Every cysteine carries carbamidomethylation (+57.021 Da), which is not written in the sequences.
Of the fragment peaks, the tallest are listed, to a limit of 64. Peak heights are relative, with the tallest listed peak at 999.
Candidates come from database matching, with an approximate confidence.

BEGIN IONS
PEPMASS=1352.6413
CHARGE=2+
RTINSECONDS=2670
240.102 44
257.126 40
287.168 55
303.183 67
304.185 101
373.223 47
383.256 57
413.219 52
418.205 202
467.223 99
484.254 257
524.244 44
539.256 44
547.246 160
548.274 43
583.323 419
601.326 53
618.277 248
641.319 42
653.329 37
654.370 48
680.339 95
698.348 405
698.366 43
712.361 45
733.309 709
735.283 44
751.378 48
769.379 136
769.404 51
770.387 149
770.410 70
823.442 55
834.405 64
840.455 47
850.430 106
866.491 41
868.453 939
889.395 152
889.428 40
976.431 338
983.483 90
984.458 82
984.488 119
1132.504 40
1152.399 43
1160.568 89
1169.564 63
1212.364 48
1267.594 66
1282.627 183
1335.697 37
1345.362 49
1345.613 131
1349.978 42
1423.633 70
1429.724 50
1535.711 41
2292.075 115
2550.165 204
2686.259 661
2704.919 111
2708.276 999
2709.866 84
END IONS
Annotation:
303.183	y2
418.205	y3
547.246	y4
618.277	y5
733.309	y6
889.395	y8
976.431	y9
1160.568	y11
1535.711	y14
2292.075	y22
413.219	b4
484.254	b5
583.323	b6
698.348	b7
769.379	b8
868.453	b9
983.483	b10
1169.564	b12
1282.627	b13
1429.724	b14
467.223	b5-NH3
680.339	b7-H2O
751.378	b8-H2O
850.430	b9-H2O
840.455	a9
257.126	internal QQ
Proposed peptide: GVQQAVDAVN[Deamidated]GEIFDALSGVDAEDQR
Chance of being right: 98%
Mods: deamidation on N10 | Monoisotopic mass: 2703.2624 Da | Error: +2.1 ppm | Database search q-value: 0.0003 | From protein: Enolase (eno, B8GW68) | Protein positions: 63-88 | Species: Caulobacter vibrioides | Residues the ladder does not order: G1-Q4, G11-E12, A16-L17, G19-V20, Q25-R26

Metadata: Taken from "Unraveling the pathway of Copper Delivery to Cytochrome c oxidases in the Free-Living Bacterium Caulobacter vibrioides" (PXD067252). Sampled organism(s): Caulobacter vibrioides NA1000. Sample conditions: strain: NA1000; material: whole cells. The protease here was trypsin. Recorded on timsTOF Pro.